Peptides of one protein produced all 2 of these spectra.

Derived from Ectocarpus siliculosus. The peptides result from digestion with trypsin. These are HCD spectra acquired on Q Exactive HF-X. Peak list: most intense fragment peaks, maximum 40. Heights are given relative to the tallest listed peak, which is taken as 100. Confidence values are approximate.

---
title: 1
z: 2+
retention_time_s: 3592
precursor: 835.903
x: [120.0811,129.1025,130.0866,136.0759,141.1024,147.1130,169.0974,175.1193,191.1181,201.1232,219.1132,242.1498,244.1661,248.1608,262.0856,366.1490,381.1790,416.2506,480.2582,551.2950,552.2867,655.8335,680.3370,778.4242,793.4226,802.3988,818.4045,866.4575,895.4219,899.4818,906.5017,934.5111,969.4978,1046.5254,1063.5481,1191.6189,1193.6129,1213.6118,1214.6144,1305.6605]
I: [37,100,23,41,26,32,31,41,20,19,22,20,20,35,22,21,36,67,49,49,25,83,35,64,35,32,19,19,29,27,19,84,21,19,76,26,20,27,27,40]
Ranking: {"AFM[+15.9949]NQEGVNLAGTFR": 0.99}
Explained peaks: 120.0811 Imm-F | 175.1193 y1 | 191.1181 a2 | 219.1132 b2 | 242.1498 internal LAG | 366.1490 b3 | 480.2582 y4 | 551.2950 y5 | 778.4242 y7 | 934.5111 y9 | 1046.5254 y10-NH3 | 1063.5481 y10 | 1191.6189 y11 | 1305.6605 y12
Likely also present: LSVHDGAILTGELQYKPSLRDETAVPAPPADKGEAEPATK, charge 5, m/z 835.24; its peaks: 147.1130 y1 | 201.1232 b2 | 248.1608 y2 | 416.2506 y4 | 680.3370 b7 | 793.4226 b8 | 802.3988 y8 | 906.5017 b9 | 1193.6129 b12 | 1213.6118 y12

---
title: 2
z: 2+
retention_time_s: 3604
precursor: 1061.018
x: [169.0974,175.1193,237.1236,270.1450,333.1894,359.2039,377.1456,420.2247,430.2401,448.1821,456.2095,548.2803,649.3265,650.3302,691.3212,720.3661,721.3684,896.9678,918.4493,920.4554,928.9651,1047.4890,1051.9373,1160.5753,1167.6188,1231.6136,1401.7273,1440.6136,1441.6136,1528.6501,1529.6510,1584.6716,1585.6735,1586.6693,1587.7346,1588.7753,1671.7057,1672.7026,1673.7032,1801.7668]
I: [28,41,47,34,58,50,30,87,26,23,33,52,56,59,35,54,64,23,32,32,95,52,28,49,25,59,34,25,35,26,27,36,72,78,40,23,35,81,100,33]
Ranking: {"TYPATGEGLALEQVNM[+15.9949]APSR": 0.99}
Explained peaks: 175.1193 y1 | 237.1236 a2 | 270.1450 internal PAT | 359.2039 y3 | 430.2401 y4 | 456.2095 internal PATGE | 691.3212 y6 | 896.9678 y18-CH4SO 2+ | 918.4493 y8 | 920.4554 y18-NH3 2+ | 928.9651 y18 2+ | 1047.4890 y9 | 1160.5753 y10 | 1167.6188 y11-CH4SO | 1231.6136 y11 | 1401.7273 y13

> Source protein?
Uncharacterized protein (Esi_0107_0067, D7FHE0).

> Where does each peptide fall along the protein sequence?
AFMNQEGVNLAGTFR (265-279), TYPATGEGLALEQVNMAPSR (284-303).

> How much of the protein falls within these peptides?
35 of 545 residues; coverage 6%.